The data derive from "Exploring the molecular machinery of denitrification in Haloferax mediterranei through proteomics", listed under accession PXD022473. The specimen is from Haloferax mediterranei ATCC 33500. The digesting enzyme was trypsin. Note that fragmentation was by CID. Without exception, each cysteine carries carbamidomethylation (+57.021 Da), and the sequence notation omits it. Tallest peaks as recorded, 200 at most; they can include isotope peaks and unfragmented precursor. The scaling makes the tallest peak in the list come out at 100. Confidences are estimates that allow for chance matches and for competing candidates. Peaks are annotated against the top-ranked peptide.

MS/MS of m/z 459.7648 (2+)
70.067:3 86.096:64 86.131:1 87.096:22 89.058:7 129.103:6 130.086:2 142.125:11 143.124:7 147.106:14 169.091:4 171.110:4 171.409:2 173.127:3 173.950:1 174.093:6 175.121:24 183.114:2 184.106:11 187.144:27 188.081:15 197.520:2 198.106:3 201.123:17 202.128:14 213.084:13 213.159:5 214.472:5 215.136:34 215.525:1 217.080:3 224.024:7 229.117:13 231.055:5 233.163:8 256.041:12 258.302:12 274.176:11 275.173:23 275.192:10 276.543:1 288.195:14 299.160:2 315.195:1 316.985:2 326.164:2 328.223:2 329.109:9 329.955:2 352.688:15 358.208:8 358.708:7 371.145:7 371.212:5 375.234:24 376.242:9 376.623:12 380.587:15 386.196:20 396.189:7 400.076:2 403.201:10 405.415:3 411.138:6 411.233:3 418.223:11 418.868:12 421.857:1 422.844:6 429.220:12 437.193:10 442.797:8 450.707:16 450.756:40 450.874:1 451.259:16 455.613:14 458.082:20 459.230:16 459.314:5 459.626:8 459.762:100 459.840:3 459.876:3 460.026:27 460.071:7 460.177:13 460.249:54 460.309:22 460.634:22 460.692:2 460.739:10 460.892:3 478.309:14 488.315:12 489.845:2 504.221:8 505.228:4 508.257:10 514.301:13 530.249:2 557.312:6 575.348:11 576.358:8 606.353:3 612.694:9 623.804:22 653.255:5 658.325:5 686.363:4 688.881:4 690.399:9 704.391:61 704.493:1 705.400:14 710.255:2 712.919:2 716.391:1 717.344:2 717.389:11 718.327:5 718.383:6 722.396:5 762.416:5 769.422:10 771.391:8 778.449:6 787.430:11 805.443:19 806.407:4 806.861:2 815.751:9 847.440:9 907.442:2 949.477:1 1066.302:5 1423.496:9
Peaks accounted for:
175.12 → y1 +R
375.23 → y3 +SL
488.32 → y4 +L
575.35 → y5 +S
704.39 → y6 +E
805.44 → y7 +T
215.14 → b2 +LT
358.21 → y3-NH3
787.43 → y7-H2O
326.16 → b3-H2O
187.14 → a2
450.76 → precursor-H2O++
459.76 → precursor++
86.10 → immonium L/I
451.26 → precursor-H2O++ M+1
705.40 → y6 M+1
Rank 1: LTESLSLR
Estimated confidence: 0.99
Modified residues: none
Elemental formula: C39H71N11O14
Intensity explained: 32%
Bond coverage: 6 of 7
Organism: Haloferax mediterranei
Observed mass: 917.515 Da
Residues the ladder does not order: S6-L7